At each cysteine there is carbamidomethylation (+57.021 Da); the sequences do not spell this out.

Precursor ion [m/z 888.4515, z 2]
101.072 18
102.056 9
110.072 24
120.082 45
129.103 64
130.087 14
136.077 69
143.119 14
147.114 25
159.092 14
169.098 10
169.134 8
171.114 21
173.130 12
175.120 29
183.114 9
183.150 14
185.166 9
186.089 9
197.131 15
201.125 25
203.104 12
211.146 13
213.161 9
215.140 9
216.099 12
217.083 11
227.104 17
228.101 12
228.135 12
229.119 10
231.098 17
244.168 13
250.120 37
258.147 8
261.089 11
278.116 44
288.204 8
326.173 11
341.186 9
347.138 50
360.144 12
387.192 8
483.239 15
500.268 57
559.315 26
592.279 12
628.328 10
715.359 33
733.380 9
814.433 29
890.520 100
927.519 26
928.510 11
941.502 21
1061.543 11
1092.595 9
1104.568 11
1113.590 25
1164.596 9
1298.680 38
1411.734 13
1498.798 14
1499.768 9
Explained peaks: 175.12: y1; 500.27: y4; 628.33: y5; 715.36: y6; 814.43: y7; 927.52: y8; 1113.59: y9; 1298.68: y11; 1498.80: y13; 278.12: b2; 1061.54: b9; 483.24: y4-NH3; 261.09: b2-NH3; 347.14: b3-H2O; 250.12: a2; 143.12: int. IG-CO; 171.11: int. IG; 173.13: int. SI-CO; 183.11: int. SI-H2O; 185.17: int. LV-CO; 186.09: int. GQ; 201.13: int. SI; 213.16: int. LV; 216.10: int. SQ; 258.15: int. SIG; 101.07: immonium Q; 136.08: immonium Y; 159.09: immonium W
ID: NYSIGQWLVSQPPMR
Confidence: 99%
Chemical formula: C80H122N22O22S
Intensity explained: 51%
Bond coverage: 9 of 14
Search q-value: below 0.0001
Protein match: Exocyst complex protein EXO70 (EXO70, Q5AH25)
Organism: Candida albicans
Precursor neutral mass: 1774.888 Da
Order not shown by the fragments: N1-Y2, S3-I4, G5-Q6, P12-M14

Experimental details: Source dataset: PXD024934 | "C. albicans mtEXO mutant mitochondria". The specimen is from Candida albicans. Conditions of this sample: material: isolated mitochondria; extract: FASP trypsin digest. Peptides were produced with trypsin as the protease. Tandem mass spectra were obtained on LTQ Orbitrap Elite by means of HCD fragmentation.